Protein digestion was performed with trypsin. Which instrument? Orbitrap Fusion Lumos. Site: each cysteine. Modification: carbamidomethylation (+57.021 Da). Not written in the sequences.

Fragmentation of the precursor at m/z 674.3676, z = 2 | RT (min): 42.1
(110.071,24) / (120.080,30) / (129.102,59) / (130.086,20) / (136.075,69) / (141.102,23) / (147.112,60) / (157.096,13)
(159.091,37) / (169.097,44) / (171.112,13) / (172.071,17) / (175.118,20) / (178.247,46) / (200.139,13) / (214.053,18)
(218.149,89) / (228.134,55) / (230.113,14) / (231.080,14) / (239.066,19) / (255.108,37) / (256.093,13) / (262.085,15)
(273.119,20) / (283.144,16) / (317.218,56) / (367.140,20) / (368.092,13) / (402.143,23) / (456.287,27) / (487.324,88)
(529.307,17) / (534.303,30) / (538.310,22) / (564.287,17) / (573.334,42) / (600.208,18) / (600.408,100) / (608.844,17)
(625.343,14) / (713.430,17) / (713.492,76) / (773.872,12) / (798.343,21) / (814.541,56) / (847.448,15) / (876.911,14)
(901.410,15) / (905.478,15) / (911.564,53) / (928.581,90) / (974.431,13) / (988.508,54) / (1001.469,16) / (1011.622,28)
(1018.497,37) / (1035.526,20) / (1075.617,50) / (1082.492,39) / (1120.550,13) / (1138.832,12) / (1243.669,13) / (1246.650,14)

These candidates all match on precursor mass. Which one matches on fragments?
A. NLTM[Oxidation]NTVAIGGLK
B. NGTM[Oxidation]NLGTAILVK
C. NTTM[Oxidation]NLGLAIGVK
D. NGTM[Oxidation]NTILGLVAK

Selected: D, NGTM[Oxidation]NTILGLVAK. Matched b and y ion counts: 4 for A, 7 for B, 3 for C and 12 for D.

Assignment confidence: 99%
Labelled peaks: y1-H2O at 129.102, y1-NH3 at 130.086, y1 at 147.112, internal LG at 171.112, b2 at 172.071, y2-H2O at 200.139, y2 at 218.149, b3-H2O at 255.108, b3-NH3 at 256.093, internal M[Oxidation]N at 262.085, b3 at 273.119, y3 at 317.218, b4-H2O at 402.143, y5 at 487.324, y10-H2O²⁺ at 529.307, y10²⁺ at 538.310, y6 at 600.408, y7 at 713.492, y8 at 814.541, b9-NH3 at 901.410, y9 at 928.581, y10-CH4SO at 1011.622, y10 at 1075.617